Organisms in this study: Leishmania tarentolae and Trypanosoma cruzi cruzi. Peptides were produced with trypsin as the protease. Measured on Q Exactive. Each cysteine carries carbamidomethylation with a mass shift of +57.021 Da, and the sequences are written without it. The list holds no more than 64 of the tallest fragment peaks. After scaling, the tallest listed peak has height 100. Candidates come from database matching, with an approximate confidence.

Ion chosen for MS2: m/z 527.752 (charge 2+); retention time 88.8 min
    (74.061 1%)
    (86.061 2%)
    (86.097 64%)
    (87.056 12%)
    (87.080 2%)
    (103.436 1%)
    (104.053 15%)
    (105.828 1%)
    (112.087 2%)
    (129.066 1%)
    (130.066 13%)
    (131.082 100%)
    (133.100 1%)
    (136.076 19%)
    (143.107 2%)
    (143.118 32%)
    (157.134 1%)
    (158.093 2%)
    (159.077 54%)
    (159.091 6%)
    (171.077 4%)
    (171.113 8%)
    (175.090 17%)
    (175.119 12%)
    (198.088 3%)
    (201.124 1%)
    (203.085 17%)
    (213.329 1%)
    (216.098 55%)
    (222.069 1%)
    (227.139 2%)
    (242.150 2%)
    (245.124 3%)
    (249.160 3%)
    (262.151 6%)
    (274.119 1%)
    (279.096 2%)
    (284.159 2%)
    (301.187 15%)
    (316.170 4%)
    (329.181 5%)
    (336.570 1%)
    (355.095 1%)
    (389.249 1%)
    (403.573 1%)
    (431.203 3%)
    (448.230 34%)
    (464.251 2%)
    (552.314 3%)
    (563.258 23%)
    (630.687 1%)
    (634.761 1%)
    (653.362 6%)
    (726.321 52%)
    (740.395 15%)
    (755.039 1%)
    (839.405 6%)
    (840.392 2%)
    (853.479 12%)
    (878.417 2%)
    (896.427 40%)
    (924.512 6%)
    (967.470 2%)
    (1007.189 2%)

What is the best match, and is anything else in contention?
SAGLYDWSR
Confidence: very high, 99%

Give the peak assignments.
{"y1": 175.12, "y2": 262.15, "y3": 448.23, "y4": 563.26, "y5": 726.32, "y6": 839.41, "y7": 896.43, "y8": 967.47, "b2": 159.08, "b3": 216.10, "b4": 329.18, "y1-NH3": 158.09, "y2-NH3": 245.12, "y3-NH3": 431.20, "y7-H2O": 878.42, "b3-H2O": 198.09, "a2": 131.08, "a4": 301.19, "internal AG": 129.07, "internal GL-CO": 143.12, "internal GL": 171.11, "internal AGL": 242.15, "internal WS": 274.12, "internal YD": 279.10, "imm(L/I)": 86.10, "imm(R-NH3)": 112.09, "imm(Y)": 136.08, "imm(W)": 159.09}
Further peaks fit a co-eluting peptide: MALSTYTLR (2+, m/z 528.28): b2 203.09, b3 316.17, y3 389.25, y4 552.31, y5 653.36, y6 740.40, y7 853.48, y8 924.51